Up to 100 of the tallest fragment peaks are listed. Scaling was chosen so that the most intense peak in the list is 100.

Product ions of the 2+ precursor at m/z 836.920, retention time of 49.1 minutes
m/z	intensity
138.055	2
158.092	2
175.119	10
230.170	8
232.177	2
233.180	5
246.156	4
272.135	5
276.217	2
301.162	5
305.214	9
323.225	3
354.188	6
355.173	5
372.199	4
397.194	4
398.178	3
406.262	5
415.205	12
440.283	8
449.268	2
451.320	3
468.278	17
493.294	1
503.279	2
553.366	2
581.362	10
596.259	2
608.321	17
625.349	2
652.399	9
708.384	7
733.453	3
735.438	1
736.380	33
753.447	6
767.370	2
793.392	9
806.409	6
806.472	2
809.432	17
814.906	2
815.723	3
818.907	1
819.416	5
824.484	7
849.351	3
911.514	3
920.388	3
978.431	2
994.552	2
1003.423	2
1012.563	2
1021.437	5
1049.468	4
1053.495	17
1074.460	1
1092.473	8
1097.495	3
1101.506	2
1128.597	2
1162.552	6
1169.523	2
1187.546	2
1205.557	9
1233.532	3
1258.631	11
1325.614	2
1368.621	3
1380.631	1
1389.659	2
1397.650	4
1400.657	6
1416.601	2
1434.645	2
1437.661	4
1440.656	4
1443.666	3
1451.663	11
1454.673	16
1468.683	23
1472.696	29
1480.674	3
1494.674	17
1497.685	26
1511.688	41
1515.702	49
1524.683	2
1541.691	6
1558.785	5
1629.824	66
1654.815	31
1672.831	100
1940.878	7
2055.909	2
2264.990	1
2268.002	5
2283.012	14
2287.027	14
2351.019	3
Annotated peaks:
1672.83: prec
468.28: b1
175.12: y1
581.36: b2
652.40: b3
1205.56: y11
305.21: cleaved tag
1092.47: y10
440.28: a1
824.48: b5
753.45: b4
1021.44: y9
246.16: y2
911.51: b6
849.35: y7
920.39: y8
994.55: b7-H2O
1187.55: y11-H2O
1012.56: b7
158.09: y1-NH3
1003.42: y9-H2O
553.37: a2
806.47: b5-H2O
735.44: b4-H2O
1074.46: y10-H2O
Suggested sequence: (+304.21)-YLATASTM(+15.99)DH(+15.99)AR (prob. 0.40); else something else (prob. 0.60)
Observed mass: 1671.825 Da

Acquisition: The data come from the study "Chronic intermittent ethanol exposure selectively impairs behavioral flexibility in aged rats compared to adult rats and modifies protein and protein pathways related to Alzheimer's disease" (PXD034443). Sample species: Rattus norvegicus. The sample: material: hippocampus; time: aged (70 weeks old at start); tmt mix: ethanol gavage and water gavage rats; fraction: 4. Peptides were produced with trypsin as the protease. Analysis was carried out on Q Exactive HF.